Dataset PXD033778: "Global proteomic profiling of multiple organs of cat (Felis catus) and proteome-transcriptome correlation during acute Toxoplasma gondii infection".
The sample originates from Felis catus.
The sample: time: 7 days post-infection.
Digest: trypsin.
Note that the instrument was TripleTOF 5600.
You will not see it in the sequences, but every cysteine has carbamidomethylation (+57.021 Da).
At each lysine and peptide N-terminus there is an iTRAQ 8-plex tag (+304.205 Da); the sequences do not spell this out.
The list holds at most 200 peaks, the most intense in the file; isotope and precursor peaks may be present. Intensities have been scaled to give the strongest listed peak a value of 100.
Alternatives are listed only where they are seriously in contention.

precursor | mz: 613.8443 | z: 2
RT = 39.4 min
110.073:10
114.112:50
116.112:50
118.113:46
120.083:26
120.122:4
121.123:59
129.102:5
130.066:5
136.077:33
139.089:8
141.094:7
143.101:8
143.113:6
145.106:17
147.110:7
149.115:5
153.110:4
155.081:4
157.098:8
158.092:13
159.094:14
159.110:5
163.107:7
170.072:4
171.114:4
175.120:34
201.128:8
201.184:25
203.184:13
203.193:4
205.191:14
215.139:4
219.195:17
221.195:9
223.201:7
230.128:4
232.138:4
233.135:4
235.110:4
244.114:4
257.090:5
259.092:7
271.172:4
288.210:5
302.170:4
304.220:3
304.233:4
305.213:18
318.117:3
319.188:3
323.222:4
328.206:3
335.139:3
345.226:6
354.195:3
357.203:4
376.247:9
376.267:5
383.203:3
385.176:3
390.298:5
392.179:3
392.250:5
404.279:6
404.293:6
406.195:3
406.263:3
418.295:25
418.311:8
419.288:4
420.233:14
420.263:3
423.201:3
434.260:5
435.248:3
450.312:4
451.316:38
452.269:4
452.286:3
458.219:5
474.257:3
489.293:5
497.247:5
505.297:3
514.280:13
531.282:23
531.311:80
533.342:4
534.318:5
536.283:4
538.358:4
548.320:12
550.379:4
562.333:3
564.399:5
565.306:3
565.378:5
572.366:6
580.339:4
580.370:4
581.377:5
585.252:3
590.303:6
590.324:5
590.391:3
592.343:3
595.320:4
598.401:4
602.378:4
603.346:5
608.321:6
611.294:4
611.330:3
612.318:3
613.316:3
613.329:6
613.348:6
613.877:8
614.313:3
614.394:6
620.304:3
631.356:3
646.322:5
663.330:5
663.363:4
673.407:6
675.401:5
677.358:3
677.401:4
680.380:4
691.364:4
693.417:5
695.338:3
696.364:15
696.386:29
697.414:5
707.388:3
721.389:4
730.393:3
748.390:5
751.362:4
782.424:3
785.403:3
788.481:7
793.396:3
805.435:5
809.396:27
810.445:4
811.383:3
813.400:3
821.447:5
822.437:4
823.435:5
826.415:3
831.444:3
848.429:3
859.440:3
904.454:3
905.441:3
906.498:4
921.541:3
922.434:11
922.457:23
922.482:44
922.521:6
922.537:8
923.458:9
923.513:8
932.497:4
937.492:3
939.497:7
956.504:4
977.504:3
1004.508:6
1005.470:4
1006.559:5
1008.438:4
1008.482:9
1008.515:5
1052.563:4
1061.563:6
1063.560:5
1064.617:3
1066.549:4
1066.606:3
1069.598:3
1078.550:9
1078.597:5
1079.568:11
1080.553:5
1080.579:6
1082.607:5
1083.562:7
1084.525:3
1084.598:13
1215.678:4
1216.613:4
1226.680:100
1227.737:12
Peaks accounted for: 175.120 y1 +R, 345.226 y3 +GL, 531.311 y4 +W, 646.322 y5 +D, 809.396 y6 +Y, 418.295 b1 +L, 696.386 b3 +YD, 939.497 b5 +WG, 1052.563 b6 +L, 158.092 y1-17, 271.172 y2-17, 328.206 y3-17, 514.280 y4-17, 390.298 a1, 1226.680 p, 136.077 Y immonium, 159.094 W immonium, 305.213 intact tag, 114.112 reporter ion, 116.112 reporter ion, 118.113 reporter ion, 120.122 reporter ion
Ranked matches:
* LYDWGLR: high, 99%
Formula: C51[13C]7H87N14[15N]O14
Theoretical neutral mass: 1225.6762 Da
Precursor error: -1.8 ppm
Intensity explained: 34%
Species: Felis catus